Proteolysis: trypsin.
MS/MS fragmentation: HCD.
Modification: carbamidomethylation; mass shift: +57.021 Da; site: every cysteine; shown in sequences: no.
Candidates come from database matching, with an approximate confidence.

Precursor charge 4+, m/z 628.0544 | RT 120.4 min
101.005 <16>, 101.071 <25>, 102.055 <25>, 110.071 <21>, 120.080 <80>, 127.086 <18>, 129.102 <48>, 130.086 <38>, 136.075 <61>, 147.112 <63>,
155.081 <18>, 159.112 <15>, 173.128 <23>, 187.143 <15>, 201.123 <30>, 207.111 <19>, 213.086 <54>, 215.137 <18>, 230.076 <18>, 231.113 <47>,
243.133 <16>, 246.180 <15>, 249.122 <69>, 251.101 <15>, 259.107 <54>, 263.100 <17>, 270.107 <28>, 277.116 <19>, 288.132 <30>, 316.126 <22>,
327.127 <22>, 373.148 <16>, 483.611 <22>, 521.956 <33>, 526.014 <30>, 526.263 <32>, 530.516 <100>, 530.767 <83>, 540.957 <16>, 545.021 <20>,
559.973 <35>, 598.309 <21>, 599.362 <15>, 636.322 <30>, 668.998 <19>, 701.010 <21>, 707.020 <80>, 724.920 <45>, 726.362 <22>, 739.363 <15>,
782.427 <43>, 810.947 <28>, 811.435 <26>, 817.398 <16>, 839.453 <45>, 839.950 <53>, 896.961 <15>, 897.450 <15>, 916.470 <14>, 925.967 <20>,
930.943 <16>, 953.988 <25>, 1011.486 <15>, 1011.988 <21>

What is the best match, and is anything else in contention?
EFGGPDGGDGGN[Deamidated]GGHVILRVDQQVK
Estimated probability: 0.99
Close rivals: none found

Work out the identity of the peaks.
707.020 (y21 3+) | 120.080 (immonium F) | 249.122 (a2) | 147.112 (y1) | 213.086 (internal PD) | 259.107 (b2-H2O) | 839.950 (y16 2+ isotope) | 129.102 (y1-H2O) | 724.920 (y13 2+) | 839.453 (y16 2+) | 782.427 (y14 2+) | 130.086 (y1-NH3) | 559.973 (y16 3+) | 521.956 (y14 3+) | 636.322 (y19 3+) | 270.107 (internal GPD) | 810.947 (y15 2+) | 102.055 (a1) | 101.071 (immonium Q) | 953.988 (y19 2+) | 327.127 (internal GGPD) | 316.126 (b3-H2O) | 483.611 (y13 3+) | 598.309 (y17 3+) | 110.071 (immonium H) | 1011.988 (y20 2+ isotope) | 277.116 (b2) | 230.076 (internal DGG) | 127.086 (internal GP-CO) | 155.081 (internal GP) | 540.957 (y15 3+) | 373.148 (b4-H2O) | 243.133 (y4-NH3 2+) | 896.961 (y17 2+) | 246.180 (y2) | 1011.486 (y20 2+) | 599.362 (y10 2+) | 916.470 (y18-H2O 2+)

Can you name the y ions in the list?
y1, y2, y10, y13, y14, y15, y16, y17, y19, y20 and y21.